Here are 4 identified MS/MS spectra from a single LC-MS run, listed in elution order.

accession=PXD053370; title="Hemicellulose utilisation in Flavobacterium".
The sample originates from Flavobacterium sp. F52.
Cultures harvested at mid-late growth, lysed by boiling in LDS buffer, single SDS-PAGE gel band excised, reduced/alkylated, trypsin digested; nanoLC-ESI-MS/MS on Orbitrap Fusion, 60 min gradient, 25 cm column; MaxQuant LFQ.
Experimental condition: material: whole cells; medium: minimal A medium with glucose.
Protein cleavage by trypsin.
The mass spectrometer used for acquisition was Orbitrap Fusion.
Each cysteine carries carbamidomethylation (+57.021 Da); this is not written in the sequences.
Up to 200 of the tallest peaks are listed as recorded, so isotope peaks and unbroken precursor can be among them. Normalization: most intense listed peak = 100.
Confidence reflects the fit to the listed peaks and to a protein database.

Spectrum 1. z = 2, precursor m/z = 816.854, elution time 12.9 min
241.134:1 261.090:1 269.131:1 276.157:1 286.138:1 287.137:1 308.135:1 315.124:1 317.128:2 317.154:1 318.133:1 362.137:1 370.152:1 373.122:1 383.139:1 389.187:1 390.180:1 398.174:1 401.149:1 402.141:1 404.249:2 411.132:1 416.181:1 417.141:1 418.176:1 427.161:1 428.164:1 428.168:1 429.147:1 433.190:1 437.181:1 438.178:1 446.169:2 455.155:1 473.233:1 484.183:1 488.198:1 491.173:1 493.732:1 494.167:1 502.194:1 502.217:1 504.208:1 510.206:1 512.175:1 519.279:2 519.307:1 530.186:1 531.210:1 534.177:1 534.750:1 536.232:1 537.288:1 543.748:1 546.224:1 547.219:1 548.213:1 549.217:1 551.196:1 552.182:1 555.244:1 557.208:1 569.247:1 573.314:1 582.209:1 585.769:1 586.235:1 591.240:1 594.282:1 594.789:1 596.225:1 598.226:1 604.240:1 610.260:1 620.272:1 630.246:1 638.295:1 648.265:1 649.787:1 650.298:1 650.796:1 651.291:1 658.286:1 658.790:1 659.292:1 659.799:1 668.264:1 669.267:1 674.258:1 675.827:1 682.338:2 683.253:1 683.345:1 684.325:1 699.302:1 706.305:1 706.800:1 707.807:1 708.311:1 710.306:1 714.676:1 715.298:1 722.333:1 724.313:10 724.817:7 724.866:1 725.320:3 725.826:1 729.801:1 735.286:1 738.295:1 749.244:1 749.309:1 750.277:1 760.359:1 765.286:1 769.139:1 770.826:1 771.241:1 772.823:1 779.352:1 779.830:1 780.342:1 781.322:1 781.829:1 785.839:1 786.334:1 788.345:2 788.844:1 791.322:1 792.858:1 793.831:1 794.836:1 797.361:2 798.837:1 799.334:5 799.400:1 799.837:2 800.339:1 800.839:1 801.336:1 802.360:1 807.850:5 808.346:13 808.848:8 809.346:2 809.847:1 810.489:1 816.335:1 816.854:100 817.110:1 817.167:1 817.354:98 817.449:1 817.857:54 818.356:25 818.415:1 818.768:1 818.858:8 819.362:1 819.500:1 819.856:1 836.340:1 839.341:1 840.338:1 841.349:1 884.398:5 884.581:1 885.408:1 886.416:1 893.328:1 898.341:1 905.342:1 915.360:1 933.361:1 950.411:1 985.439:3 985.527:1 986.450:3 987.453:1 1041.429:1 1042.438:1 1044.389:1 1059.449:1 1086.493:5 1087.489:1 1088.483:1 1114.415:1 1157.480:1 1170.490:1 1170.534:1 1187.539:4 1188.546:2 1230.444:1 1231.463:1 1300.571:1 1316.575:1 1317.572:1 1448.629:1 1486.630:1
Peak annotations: 276.157 y2 +EK; 404.249 y3 +K; 519.279 y4 +D; 682.338 y5 +Y; 797.361 y6 +D; 884.398 y7 +S; 985.439 y8 +T; 1086.493 y9 +T; 543.748 y9^2+; 1187.539 y10 +T; 594.282 y10^2+; 1316.575 y11 +E; 658.790 y11^2+; 724.313 y12^2+ +M; 788.345 y13^2+ +Q; 317.128 b3 +GQM; 446.169 b4 +E; 547.219 b5 +T; 648.265 b6 +T; 749.309 b7 +T; 836.340 b8 +S; 1114.415 b10 +DY; 779.352 y6-H2O; 780.342 y6-NH3; 534.750 y9-H2O^2+; 1170.534 y10-NH3; 585.769 y10-NH3^2+; 649.787 y11-H2O^2+; 715.298 y12-H2O^2+; 779.830 y13-NH3^2+; 428.164 b4-H2O; 429.147 b4-NH3; 530.186 b5-NH3; 630.246 b6-H2O; 933.361 b9-H2O; 735.286 b13-NH3^2+; 418.176 a4; 620.272 a6; 807.850 prec-H2O^2+; 808.346 prec-NH3^2+; 816.854 prec^2+; 261.090 internal-ME; 362.137 internal-MET; 433.190 internal-ETTT; 536.232 internal-YDKE; 318.133 b3 M+1; 594.789 y10^2+ M+1; 659.292 y11^2+ M+1; 659.799 y11^2+ M+2; 683.345 y5 M+1; 724.817 y12^2+ M+1; 725.320 y12^2+ M+2; 725.826 y12^2+ M+3; 788.844 y13^2+ M+1; 808.848 prec-NH3^2+ M+1; 809.346 prec-NH3^2+ M+2; 809.847 prec-NH3^2+ M+3; 817.354 prec^2+ M+1; 817.857 prec^2+ M+2; 818.356 prec^2+ M+3; 885.408 y7 M+1; 886.416 y7 M+2; 986.450 y8 M+1; 987.453 y8 M+2; 1087.489 y9 M+1; 1088.483 y9 M+2; 1188.546 y10 M+1; 1317.572 y11 M+1
Peptide matches:
* GQMETTTSDYDKEK (very high)

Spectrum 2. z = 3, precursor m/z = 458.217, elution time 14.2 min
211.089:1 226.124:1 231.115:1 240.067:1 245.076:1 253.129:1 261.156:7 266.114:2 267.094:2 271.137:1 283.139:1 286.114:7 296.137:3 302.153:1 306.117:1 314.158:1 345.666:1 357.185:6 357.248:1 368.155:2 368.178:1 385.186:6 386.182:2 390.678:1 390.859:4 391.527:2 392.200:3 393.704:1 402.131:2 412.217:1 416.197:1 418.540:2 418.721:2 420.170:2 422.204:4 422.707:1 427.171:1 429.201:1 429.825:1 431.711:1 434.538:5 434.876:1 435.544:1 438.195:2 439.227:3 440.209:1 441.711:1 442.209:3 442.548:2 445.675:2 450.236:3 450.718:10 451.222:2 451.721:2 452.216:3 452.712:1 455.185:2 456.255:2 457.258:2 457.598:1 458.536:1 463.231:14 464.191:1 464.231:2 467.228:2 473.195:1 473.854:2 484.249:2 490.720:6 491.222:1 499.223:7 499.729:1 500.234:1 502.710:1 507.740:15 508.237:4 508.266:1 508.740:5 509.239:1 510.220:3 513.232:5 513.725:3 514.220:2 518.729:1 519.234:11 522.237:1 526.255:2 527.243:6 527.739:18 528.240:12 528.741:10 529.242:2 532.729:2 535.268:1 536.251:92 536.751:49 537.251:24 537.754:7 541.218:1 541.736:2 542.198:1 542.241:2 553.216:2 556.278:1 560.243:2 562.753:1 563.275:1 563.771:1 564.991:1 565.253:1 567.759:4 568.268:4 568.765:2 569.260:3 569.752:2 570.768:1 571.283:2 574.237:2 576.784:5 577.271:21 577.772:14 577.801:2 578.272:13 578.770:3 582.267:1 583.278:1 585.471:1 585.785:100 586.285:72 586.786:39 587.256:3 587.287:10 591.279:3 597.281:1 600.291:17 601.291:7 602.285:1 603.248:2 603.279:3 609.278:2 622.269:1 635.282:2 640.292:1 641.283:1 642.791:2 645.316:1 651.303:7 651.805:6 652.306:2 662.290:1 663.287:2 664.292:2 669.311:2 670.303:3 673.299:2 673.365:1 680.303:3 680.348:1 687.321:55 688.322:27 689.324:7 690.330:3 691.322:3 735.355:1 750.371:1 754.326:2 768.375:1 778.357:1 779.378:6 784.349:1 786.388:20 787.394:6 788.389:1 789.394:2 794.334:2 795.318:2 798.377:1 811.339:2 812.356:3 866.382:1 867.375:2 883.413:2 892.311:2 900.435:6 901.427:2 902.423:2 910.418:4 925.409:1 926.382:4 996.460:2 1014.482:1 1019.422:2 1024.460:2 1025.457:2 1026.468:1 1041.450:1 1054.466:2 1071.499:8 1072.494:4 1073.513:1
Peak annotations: 261.156 y2 +NK; 392.200 y3 +M; 463.231 y4 +A; 600.291 y5 +H; 687.321 y6 +S; 786.388 y7 +V; 393.704 y7^2+; 900.435 y8 +N; 450.718 y8^2+; 1014.482 y9 +N; 507.740 y9^2+; 1071.499 y10 +G; 536.251 y10^2+; 585.785 y11^2+ +V; 390.859 y11^3+; 651.303 y12^2+ +M; 434.538 y12^3+; 302.153 b3 +AMV; 587.256 b6 +GNN; 910.418 b9 +VSH; 670.303 y6-NH3; 768.375 y7-H2O; 385.186 y7-NH3^2+; 883.413 y8-NH3; 441.711 y8-H2O^2+; 442.209 y8-NH3^2+; 996.460 y9-H2O; 499.223 y9-NH3^2+; 1054.466 y10-NH3; 527.243 y10-H2O^2+; 527.739 y10-NH3^2+; 576.784 y11-H2O^2+; 577.271 y11-NH3^2+; 642.791 y12-NH3^2+; 669.311 b7-NH3; 452.216 prec-H2O^3+; 231.115 internal-MV; 271.137 internal-VGN; 286.114 internal-GNN; 427.171 internal-SHAM; 434.876 y12^3+ M+1; 451.222 y8^2+ M+1; 451.721 y8^2+ M+2; 464.231 y4 M+1; 499.729 y9-NH3^2+ M+1; 500.234 y9-NH3^2+ M+2; 528.240 y10-NH3^2+ M+1; 528.741 y10-NH3^2+ M+2; 529.242 y10-NH3^2+ M+3; 536.751 y10^2+ M+1; 537.251 y10^2+ M+2; 537.754 y10^2+ M+3; 577.772 y11-NH3^2+ M+1; 578.272 y11-NH3^2+ M+2; 578.770 y11-NH3^2+ M+3; 586.285 y11^2+ M+1; 586.786 y11^2+ M+2; 587.287 y11^2+ M+3; 601.291 y5 M+1; 651.805 y12^2+ M+1; 652.306 y12^2+ M+2; 688.322 y6 M+1; 689.324 y6 M+2; 690.330 y6 M+3; 787.394 y7 M+1; 1072.494 y10 M+1
Peptide matches:
* AMVGNNVSHAMNK (very high)

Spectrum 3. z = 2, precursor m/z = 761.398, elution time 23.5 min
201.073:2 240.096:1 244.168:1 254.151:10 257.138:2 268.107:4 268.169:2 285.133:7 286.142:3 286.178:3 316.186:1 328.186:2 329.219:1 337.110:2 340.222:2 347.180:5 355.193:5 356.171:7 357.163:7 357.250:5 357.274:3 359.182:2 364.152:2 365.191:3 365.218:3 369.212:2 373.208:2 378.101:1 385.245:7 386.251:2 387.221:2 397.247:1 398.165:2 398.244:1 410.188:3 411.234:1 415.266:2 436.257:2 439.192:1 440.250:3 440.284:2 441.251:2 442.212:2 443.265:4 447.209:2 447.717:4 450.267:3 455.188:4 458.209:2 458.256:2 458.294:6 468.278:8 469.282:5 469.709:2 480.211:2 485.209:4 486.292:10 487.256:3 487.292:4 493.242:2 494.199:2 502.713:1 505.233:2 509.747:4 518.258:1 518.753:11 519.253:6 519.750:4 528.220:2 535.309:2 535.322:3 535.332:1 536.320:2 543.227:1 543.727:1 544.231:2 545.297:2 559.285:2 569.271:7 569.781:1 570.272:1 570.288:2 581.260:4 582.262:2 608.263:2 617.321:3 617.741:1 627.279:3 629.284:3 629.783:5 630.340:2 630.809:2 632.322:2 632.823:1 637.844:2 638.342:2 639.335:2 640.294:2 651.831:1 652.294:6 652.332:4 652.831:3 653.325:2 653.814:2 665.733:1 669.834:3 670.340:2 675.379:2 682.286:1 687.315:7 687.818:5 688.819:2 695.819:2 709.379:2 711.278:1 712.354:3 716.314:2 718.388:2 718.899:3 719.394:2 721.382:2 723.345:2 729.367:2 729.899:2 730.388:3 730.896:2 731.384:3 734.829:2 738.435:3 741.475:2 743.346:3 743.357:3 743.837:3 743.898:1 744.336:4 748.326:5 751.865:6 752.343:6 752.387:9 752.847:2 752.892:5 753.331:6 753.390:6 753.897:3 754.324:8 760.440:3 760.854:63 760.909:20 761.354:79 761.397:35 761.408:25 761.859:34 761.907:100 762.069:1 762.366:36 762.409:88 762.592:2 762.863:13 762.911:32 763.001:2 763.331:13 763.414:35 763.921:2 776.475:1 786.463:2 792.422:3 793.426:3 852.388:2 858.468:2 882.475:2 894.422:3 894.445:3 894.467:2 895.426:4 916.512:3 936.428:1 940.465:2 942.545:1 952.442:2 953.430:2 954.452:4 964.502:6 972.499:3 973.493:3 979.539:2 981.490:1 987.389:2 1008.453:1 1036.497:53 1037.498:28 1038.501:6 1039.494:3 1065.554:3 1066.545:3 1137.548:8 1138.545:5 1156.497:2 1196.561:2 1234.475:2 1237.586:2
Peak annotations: 480.211 y4; 581.260 y5 +T; 652.294 y6 +A; 1036.497 y10; 518.753 y10^2+; 1137.548 y11 +T; 569.271 y11^2+; 385.245 b4; 486.292 b5 +T; 972.499 y10-CH4SO; 509.747 y10-H2O^2+; 652.332 y13-H2O^2+; 254.151 b3-H2O; 468.278 b5-H2O; 244.168 a3; 357.250 a4; 752.387 prec-H2O^2+; 761.397 prec^2+; 286.142 internal-TPS; 286.178 internal-TAL; 373.208 internal-TVAT; 387.221 internal-TALT; 386.251 b4 M+1; 469.282 b5-H2O M+1; 487.292 b5 M+1; 519.253 y10^2+ M+1; 519.750 y10^2+ M+2; 582.262 y5 M+1; 652.831 y13-H2O^2+ M+1; 752.892 prec-H2O^2+ M+1; 753.390 prec-H2O^2+ M+2; 753.897 prec-H2O^2+ M+3; 1037.498 y10 M+1; 1038.501 y10 M+2; 1138.545 y11 M+1
Peptide matches:
* VTALTPSTVATDM[Oxidation]AK (high)
Likely co-fragmented peptide: FHAEEEAGDVAFAK, charge 2, m/z 760.85; its peaks: 285.133 b2; 356.171 b3; 365.218 y3; 436.257 y4; 535.322 y5; 1156.497 b11

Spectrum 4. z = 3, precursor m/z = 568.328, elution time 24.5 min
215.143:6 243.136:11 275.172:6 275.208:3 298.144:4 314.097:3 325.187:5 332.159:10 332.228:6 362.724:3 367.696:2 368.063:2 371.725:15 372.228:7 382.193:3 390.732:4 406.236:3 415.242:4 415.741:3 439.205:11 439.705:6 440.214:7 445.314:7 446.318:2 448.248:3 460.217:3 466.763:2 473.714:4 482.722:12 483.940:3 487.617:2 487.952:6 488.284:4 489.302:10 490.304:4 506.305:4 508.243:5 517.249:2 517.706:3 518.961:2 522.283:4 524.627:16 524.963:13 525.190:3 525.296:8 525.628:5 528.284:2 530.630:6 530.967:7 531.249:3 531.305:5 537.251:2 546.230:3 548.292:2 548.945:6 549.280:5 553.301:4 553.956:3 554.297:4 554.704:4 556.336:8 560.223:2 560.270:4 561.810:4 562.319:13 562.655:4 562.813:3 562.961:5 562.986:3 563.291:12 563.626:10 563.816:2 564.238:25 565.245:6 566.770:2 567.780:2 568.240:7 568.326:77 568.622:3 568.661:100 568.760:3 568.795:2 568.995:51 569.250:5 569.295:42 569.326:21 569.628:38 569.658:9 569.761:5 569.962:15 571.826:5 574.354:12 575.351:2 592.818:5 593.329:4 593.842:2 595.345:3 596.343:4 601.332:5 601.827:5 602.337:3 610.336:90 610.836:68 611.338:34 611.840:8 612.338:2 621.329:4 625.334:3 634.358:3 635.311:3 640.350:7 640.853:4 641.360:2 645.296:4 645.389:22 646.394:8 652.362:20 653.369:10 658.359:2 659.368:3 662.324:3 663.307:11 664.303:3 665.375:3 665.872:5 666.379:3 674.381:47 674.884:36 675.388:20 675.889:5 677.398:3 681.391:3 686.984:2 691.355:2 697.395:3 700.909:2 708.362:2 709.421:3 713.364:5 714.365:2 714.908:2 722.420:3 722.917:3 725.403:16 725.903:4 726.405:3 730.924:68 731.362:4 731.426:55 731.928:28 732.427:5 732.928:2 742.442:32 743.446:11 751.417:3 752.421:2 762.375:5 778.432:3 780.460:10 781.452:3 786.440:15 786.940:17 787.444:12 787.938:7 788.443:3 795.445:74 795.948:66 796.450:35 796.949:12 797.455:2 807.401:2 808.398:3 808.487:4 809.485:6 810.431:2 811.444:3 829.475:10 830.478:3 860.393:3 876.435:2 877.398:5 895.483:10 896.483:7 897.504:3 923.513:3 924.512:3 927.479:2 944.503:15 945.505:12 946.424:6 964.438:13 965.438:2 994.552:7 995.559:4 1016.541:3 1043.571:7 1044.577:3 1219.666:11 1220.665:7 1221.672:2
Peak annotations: 275.172 y3 +AGK; 489.302 y5 +TI; 652.362 y6 +Y; 780.460 y7 +K; 390.732 y7^2+; 895.483 y8 +D; 448.248 y8^2+; 994.552 y9 +V; 561.810 y10^2+ +Q; 1219.666 y11 +P; 610.336 y11^2+; 674.381 y12^2+ +K; 730.924 y13^2+ +I; 487.617 y13^3+; 795.445 y14^2+ +E; 530.630 y14^3+; 243.136 b2 +IE; 709.421 b6; 808.487 b7 +V; 923.513 b8 +D; 658.359 b11^2+ +KYT; 714.908 b12^2+ +I; 634.358 y6-H2O; 553.301 y10-NH3^2+; 601.332 y11-H2O^2+; 601.827 y11-NH3^2+; 665.375 y12-H2O^2+; 665.872 y12-NH3^2+; 786.440 y14-H2O^2+; 786.940 y14-NH3^2+; 562.319 prec-H2O^3+; 568.326 prec^3+; 325.187 internal-PQV; 440.214 internal-PQVD; 490.304 y5 M+1; 530.967 y14^3+ M+1; 531.305 y14^3+ M+2; 562.655 prec-H2O^3+ M+1; 562.986 prec-H2O^3+ M+2; 568.661 prec^3+ M+1; 568.995 prec^3+ M+2; 569.326 prec^3+ M+3; 610.836 y11^2+ M+1; 611.338 y11^2+ M+2; 611.840 y11^2+ M+3; 653.369 y6 M+1; 666.379 y12-NH3^2+ M+1; 674.884 y12^2+ M+1; 675.388 y12^2+ M+2; 675.889 y12^2+ M+3; 731.426 y13^2+ M+1; 731.928 y13^2+ M+2; 732.427 y13^2+ M+3; 787.444 y14-NH3^2+ M+1; 787.938 y14-NH3^2+ M+2; 788.443 y14-NH3^2+ M+3; 795.948 y14^2+ M+1; 796.450 y14^2+ M+2; 796.949 y14^2+ M+3; 896.483 y8 M+1; 924.512 b8 M+1; 995.559 y9 M+1; 1220.665 y11 M+1; 1221.672 y11 M+2
Peptide matches:
* IEIKPQVDKYTIAGK (very high)